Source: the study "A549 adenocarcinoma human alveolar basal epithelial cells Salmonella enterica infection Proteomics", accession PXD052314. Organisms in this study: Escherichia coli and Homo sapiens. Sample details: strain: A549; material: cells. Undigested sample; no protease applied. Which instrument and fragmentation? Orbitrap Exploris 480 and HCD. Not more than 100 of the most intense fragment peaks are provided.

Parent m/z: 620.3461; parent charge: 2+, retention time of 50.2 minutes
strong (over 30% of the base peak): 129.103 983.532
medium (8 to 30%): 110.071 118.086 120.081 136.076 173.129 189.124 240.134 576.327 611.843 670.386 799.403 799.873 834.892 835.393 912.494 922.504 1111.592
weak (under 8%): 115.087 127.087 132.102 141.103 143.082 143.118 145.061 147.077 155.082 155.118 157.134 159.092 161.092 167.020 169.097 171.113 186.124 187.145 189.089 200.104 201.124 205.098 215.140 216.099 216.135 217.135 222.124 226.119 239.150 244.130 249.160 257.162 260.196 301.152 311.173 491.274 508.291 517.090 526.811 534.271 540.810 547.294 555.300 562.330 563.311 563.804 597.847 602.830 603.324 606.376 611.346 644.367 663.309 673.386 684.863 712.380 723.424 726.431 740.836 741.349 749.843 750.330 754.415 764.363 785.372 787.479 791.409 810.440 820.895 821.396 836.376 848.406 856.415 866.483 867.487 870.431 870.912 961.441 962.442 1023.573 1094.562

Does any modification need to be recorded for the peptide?
No.

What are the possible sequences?
KQALSGFGYRL - 99%

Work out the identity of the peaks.
132.102 (y1) | 508.291 (y4) | 712.380 (y6) | 799.403 (y7) | 912.494 (y8) | 983.532 (y9) | 1111.592 (y10) | 257.162 (b2) | 1094.562 (y10-NH3) | 547.294 (y10-H2O^2) | 239.150 (b2-H2O) | 240.134 (b2-NH3) | 311.173 (b3-NH3) | 611.346 (prec-H2O^2) | 120.081 (Imm-F) | 136.076 (Imm-Y)

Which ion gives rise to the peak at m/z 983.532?
That peak, m/z 983.532, is y9: the last 9 residues (ALSGFGYRL), charge 1+.

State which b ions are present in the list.
b2.

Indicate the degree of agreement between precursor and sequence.
The error is +0.4 ppm, given a calculated m/z of 620.3459.